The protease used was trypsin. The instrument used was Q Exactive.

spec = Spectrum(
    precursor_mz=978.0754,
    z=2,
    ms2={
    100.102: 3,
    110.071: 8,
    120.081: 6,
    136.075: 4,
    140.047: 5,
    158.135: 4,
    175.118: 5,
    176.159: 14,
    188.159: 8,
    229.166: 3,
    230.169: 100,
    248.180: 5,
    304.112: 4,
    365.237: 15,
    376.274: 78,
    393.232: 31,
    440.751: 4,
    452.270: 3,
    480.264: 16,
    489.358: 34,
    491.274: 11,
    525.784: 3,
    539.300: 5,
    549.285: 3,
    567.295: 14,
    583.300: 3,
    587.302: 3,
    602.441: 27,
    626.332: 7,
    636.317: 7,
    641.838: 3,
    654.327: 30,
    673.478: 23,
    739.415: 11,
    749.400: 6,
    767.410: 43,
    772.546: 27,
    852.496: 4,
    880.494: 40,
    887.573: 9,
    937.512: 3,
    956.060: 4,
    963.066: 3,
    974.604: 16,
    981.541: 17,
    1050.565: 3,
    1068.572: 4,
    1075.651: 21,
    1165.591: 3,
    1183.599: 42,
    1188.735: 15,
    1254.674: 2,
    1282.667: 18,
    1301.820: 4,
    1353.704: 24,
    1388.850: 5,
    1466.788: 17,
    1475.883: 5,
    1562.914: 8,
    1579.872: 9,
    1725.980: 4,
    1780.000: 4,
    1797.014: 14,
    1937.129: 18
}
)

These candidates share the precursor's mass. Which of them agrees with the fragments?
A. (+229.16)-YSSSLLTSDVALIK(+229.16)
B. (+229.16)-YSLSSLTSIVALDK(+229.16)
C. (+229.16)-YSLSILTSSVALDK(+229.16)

(A)
In terms of matched b and y ions, the counts are 26 for A, 14 for B and 6 for C.

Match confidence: 0.99
Ion assignments: 136.075 Imm-Y; 230.169 cleaved tag; 304.112 internal-TSD; 365.237 a1; 376.274 y1; 393.232 b1; 452.270 a2; 480.264 b2; 489.358 y2; 539.300 a3; 549.285 b3-H2O; 567.295 b3; 602.441 y3; 626.332 a4; 636.317 b4-H2O; 654.327 b4; 673.478 y4; 739.415 a5; 749.400 b5-H2O; 767.410 b5; 772.546 y5; 852.496 a6; 880.494 b6; 887.573 y6; 974.604 y7; 981.541 b7; 1050.565 b8-H2O; 1068.572 b8; 1075.651 y8; 1165.591 b9-H2O; 1183.599 b9; 1188.735 y9; 1254.674 a10; 1282.667 b10; 1301.820 y10; 1353.704 b11; 1388.850 y11; 1466.788 b12; 1475.883 y12; 1562.914 y13; 1579.872 b13